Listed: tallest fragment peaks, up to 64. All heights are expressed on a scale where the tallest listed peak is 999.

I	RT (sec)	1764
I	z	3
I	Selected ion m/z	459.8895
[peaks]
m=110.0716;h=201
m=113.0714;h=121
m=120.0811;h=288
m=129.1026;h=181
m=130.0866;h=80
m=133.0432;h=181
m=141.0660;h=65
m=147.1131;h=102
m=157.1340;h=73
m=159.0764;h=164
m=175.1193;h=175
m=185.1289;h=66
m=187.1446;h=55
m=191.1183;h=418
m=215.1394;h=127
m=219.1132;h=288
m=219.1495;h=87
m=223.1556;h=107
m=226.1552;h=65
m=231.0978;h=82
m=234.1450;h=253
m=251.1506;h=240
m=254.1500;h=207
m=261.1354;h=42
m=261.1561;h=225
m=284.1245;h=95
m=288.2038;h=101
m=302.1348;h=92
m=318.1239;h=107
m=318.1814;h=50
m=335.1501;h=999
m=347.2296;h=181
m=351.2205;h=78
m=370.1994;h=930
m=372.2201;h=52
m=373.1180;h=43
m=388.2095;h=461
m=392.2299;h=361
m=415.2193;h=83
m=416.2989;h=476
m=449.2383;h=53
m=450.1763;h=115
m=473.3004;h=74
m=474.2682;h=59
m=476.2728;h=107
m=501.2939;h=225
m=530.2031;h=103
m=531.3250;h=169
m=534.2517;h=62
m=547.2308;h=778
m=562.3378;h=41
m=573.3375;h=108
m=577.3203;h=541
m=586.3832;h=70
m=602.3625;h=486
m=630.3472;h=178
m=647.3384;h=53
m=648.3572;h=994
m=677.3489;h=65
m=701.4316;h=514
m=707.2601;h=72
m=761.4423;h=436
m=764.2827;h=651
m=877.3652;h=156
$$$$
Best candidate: HIHILGC[Carbamidomethyl]PDC[Carbamidomethyl]R (0.99)
Mods: carbamidomethylation on C7 and carbamidomethylation on C10
Mass error: +1.8 ppm
Share of listed intensity explained: 40%
Cleavages seen: 9 of 10
Order taken from the database: H1-I2
Fragment assignments:
110.0716 → H immonium
133.0432 → C(cam) immonium
175.1193 → y1
223.1556 → a2
251.1506 → b2
318.1239 → y2-NH3
335.1501 → y2
370.1994 → b3-H2O
373.1180 → C[Carbamidomethyl]PD internal
388.2095 → b3
450.1763 → y3
473.3004 → a4
501.2939 → b4
530.2031 → y4-NH3
547.2308 → y4
707.2601 → y5
764.2827 → y6
877.3652 → y7
Likely also present: GTLATEISK [z=2] - y1 147.1131, b2 159.0764, y2 234.1450, y3 347.2296, y4 476.2728, y5 577.3203, y6 648.3572, y7 761.4423

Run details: Conditions of this sample: organism: Treponema phagedenis; material: cell pellet. The sample was digested using trypsin. Measured on Q Exactive.